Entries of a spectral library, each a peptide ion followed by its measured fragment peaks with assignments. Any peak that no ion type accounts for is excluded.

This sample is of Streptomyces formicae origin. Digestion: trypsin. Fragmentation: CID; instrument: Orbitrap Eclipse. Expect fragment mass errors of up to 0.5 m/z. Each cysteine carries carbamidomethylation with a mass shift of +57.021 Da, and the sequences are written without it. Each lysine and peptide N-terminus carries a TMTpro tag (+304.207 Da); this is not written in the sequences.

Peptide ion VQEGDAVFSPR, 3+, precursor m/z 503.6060
255.12 59 [y2-NH3]
272.11 85 [y2]
303.19 36 [y5^2]
341.14 44 [y3-H2O]
359.19 196 [y3]
404.28 47 [b1]
417.16 184 [b5^2]
452.69 1000 [b6^2]
488.30 272 [y4-H2O]
493.18 115 [b7-H2O^2]
532.25 55 [b2]
575.82 241 [b8^2]
605.32 159 [y5]
606.26 34 [y5 isotope]
619.28 66 [b9^2]
833.44 56 [b5]
904.41 212 [b6]
905.52 35 [b6 isotope]
Match confidence: very strong, 99%

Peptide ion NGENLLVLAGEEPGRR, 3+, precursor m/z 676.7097
243.12 1000 [y4^2]
307.66 258 [y5^2]
416.74 798 [b5^2]
485.31 726 [y4]
522.92 733 [b7^2]
605.32 452 [b3]
655.51 323 [y12^2]
712.35 279 [y13^2]
719.42 605 [b4]
783.42 548 [y7-NH3]
800.41 365 [y7]
832.57 968 [b5]
854.42 568 [y8-NH3]
928.00 910 [b15^2]
945.56 497 [b6]
1044.59 381 [b7]
1543.85 519 [b12]
Match confidence: very strong, 99%

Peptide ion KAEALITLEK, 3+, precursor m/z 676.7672
451.28 645 [y1]
469.36 206 [b3^2]
504.83 253 [b4^2]
561.41 710 [b5^2]
580.42 423 [y2]
581.39 126 [y2 isotope]
617.92 1000 [b6^2]
646.52 110 [y9^2]
668.41 332 [b7^2]
693.49 258 [y3]
724.98 165 [b8^2]
789.94 657 [b9^2]
794.52 620 [y4]
795.50 182 [y4 isotope]
907.63 208 [y5]
937.61 828 [b3]
Match confidence: very strong, 99%

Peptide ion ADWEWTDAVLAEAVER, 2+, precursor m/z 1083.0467
376.22 106 [b1]
474.28 96 [y4]
491.31 430 [b2]
674.37 121 [y6]
677.38 83 [b3]
787.43 166 [y7]
806.39 346 [b4]
886.47 86 [y8]
957.58 739 [y9]
958.56 179 [y9 isotope]
992.48 199 [b5]
1065.51 112 [a6]
1072.52 110 [y10]
1173.61 365 [y11]
1208.54 622 [b7]
1209.58 107 [b7 isotope]
1279.61 138 [b8]
1359.73 541 [y12]
1360.71 157 [y12 isotope]
1378.68 286 [b9]
1488.74 219 [y13]
1489.74 87 [y13 isotope]
1491.72 184 [b10]
1562.77 99 [b11]
1674.82 1000 [y14]
1675.80 255 [y14 isotope]
1691.80 183 [b12]
1789.83 215 [y15]
1990.94 137 [b15]
Match confidence: very strong, 99%